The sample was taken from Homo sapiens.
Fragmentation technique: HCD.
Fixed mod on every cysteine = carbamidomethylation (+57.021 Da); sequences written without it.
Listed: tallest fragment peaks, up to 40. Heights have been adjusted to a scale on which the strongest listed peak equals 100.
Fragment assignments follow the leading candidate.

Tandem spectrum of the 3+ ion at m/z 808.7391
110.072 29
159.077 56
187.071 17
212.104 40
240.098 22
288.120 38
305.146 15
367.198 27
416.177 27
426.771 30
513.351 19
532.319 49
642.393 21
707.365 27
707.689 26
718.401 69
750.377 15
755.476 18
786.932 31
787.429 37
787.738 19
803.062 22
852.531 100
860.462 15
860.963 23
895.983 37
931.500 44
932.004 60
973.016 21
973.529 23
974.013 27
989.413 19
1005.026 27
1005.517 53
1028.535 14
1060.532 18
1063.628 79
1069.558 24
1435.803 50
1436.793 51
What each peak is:
| m/z | ion |
|---|---|
| 513.35 | y4 |
| 642.39 | y5 |
| 755.48 | y6 |
| 852.53 | y7 |
| 426.77 | y7++ |
| 1063.63 | y9 |
| 532.32 | y9++ |
| 1435.80 | y13 |
| 718.40 | y13++ |
| 786.93 | y14++ |
| 860.46 | y15++ |
| 895.98 | y16++ |
| 931.50 | y17++ |
| 1005.03 | y18++ |
| 159.08 | b2 |
| 288.12 | b3 |
| 416.18 | b4 |
| 989.41 | b9 |
| 973.02 | y18-CH4SO++ |
| 1060.53 | y19-NH3++ |
| 803.06 | parent-NH3+++ |
| 187.07 | internal GE |
| 212.10 | internal PN |
| 110.07 | Imm-H |
| 787.43 | y14++ iso1 |
| 860.96 | y15++ iso1 |
| 932.00 | y17++ iso1 |
Likeliest peptide: TGEQM[Oxidation]AAFHPSSTPNPLERPIK
Probability correct: 99%
Modified residues: oxidation on M5; Precursor error: +2.1 ppm; Share of listed intensity explained: 74%; Species: Homo sapiens